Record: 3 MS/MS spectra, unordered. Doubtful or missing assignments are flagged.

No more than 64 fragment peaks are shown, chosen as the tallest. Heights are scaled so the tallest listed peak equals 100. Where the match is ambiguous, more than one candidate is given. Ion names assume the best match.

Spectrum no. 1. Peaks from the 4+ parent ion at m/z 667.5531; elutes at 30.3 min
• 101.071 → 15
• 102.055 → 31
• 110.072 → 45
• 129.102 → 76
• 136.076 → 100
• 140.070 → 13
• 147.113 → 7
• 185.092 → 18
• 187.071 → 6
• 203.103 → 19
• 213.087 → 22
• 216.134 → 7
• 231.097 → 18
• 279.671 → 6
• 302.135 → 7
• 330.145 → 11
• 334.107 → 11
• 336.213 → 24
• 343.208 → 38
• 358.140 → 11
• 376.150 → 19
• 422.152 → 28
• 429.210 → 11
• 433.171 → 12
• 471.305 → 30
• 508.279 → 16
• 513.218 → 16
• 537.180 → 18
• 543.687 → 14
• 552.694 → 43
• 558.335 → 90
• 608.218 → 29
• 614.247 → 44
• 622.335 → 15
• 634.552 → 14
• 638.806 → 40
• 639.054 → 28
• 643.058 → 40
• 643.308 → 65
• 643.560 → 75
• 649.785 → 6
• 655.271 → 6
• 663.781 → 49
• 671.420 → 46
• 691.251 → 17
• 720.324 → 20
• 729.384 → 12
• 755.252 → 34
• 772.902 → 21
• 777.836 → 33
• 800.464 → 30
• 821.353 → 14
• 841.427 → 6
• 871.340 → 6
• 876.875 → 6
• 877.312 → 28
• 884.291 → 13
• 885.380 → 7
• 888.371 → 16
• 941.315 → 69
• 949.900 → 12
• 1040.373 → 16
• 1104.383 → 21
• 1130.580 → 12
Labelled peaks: [(558.335, "y5-H3PO4"), (643.560, "parent-H3PO4^4+ 13C2"), (643.308, "parent-H3PO4^4+ 13C"), (663.781, "b12^2+"), (671.420, "y6-H3PO4"), (110.072, "H immonium"), (614.247, "b11^2+"), (643.058, "parent-H3PO4^4+"), (343.208, "y3-H3PO4"), (777.836, "b14^2+"), (102.055, "E immonium"), (471.305, "y4-H3PO4"), (800.464, "y7-H3PO4"), (336.213, "y6-H3PO4^2+"), (772.902, "y14-H3PO4^2+"), (720.324, "b13^2+"), (508.279, "y9-H3PO4^2+"), (513.218, "b9^2+"), (888.371, "b8"), (101.071, "Q immonium"), (622.335, "y11-H3PO4^2+"), (821.353, "b15^2+"), (729.384, "y13-H3PO4^2+"), (1130.580, "y10-H3PO4"), (949.900, "b17^2+"), (429.210, "b4"), (885.380, "b16^2+"), (302.135, "internal SDV"), (216.134, "internal SK"), (841.427, "y15-H3PO4^2+"), (871.340, "b8-NH3"), (655.271, "b12-NH3^2+"), (876.875, "b16-NH3^2+"), (279.671, "y5-H3PO4^2+")]
Sequence: KANDESNEHSDVIDSQELSKVS(ph)R, 98%
Formula: C104H172N33O47P
Share of listed intensity explained: 53%

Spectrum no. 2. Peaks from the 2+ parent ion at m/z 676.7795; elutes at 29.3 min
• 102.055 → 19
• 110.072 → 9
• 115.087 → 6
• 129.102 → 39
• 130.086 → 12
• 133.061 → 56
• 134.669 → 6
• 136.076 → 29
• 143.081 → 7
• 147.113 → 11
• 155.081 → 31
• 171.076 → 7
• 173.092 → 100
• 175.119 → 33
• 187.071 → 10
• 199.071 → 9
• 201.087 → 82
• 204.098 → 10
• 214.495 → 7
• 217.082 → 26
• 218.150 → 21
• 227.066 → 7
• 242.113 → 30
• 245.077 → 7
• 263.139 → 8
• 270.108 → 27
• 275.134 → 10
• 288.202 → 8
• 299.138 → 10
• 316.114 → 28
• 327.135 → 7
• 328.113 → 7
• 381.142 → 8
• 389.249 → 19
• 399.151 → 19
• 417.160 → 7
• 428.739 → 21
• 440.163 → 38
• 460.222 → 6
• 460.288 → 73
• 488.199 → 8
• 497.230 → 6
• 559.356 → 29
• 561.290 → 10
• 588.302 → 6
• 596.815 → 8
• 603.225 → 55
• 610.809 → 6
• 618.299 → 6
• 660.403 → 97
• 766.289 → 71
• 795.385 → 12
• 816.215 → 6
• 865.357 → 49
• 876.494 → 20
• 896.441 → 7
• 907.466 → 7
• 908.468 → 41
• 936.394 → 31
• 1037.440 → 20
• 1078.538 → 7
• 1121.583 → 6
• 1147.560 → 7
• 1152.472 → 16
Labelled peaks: [(173.092, "a2"), (201.087, "b2"), (766.289, "y5"), (603.225, "y4"), (865.357, "y6"), (129.102, "y1-H2O"), (440.163, "y3"), (936.394, "y7"), (136.076, "Y immonium"), (316.114, "b3"), (217.082, "internal DT"), (218.150, "y2"), (1037.440, "y8"), (399.151, "b4-H2O"), (102.055, "E immonium"), (1152.472, "y9"), (130.086, "y1-NH3"), (147.113, "y1"), (299.138, "internal YY-CO"), (199.071, "internal DT-H2O"), (488.199, "b5"), (263.139, "internal VY"), (327.135, "internal YY"), (417.160, "b4"), (227.066, "internal ED-H2O"), (245.077, "internal ED")]
Sequence: AEDTAVYYC[+119.0041]AK, 40%

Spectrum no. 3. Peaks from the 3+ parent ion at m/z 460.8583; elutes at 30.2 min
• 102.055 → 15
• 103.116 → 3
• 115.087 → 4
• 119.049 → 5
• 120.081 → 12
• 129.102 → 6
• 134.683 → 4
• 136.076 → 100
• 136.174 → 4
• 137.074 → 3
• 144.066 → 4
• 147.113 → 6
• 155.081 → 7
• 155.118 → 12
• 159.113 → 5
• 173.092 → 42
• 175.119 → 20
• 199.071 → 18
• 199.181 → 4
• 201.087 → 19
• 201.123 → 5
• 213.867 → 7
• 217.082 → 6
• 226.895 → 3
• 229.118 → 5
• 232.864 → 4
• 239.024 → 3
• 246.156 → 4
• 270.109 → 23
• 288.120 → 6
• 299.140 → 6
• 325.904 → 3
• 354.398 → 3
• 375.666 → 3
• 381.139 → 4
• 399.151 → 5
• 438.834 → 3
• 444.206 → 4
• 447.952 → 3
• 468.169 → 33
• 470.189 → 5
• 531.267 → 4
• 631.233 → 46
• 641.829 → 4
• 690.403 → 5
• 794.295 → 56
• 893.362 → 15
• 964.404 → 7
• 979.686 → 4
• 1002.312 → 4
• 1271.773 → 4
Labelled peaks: [(136.076, "Y immonium"), (794.295, "y5"), (631.233, "y4"), (173.092, "a2"), (468.169, "y3"), (175.119, "y1"), (201.087, "b2"), (199.071, "internal DT-H2O"), (102.055, "E immonium"), (893.362, "y6"), (964.404, "y7"), (217.082, "internal DT"), (288.120, "a3"), (470.189, "b5-H2O"), (399.151, "b4-H2O"), (246.156, "y2")]
Sequence: AEDTAVYYC[+119.0041]AR, 40%

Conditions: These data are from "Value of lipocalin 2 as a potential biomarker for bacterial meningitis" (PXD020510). Taxonomy: Homo sapiens. The proteins were cleaved with trypsin. Mass spectrometer used: Q Exactive HF.